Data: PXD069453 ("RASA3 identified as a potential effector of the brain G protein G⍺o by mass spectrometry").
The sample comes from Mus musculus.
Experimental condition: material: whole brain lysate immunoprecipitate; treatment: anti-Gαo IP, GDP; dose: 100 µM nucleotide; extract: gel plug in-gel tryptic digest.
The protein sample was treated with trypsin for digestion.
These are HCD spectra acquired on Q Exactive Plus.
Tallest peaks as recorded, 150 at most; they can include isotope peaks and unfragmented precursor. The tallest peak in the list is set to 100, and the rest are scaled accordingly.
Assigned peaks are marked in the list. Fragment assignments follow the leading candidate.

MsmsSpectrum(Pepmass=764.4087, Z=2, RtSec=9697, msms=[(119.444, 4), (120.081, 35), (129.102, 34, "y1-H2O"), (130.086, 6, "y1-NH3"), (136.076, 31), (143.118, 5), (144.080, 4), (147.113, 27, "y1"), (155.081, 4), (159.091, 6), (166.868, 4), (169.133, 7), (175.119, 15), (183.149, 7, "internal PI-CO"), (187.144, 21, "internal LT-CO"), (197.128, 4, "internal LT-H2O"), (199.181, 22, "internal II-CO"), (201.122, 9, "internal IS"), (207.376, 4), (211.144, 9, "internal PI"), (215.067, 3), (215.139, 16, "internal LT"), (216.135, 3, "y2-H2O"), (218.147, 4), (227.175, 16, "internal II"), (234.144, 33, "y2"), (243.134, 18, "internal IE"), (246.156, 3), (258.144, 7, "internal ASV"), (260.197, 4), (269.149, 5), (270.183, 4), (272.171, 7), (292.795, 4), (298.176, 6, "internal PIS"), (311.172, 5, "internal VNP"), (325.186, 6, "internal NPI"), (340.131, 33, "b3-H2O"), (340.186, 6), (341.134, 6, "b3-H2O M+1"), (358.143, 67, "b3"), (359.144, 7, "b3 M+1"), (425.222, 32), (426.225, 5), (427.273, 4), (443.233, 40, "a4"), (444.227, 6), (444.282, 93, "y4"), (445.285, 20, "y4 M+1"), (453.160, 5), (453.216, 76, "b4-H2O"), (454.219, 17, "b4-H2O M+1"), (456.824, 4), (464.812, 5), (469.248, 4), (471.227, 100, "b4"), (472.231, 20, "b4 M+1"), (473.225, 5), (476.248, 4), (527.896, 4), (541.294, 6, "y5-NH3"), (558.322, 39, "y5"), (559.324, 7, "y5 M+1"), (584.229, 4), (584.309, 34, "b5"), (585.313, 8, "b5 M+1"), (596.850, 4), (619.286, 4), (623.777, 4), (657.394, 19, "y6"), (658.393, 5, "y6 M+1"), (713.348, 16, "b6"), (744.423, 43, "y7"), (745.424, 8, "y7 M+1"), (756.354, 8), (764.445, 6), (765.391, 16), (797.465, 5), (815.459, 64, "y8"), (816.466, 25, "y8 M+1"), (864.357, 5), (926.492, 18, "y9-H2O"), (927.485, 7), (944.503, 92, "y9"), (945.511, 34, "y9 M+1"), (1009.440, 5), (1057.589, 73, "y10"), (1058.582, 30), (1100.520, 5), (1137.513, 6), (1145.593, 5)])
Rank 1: C(pyrocam)LTIIEASVNPISK
Assignment confidence: 0.70
Close rivals: none
Neutral mass: 1526.803 Da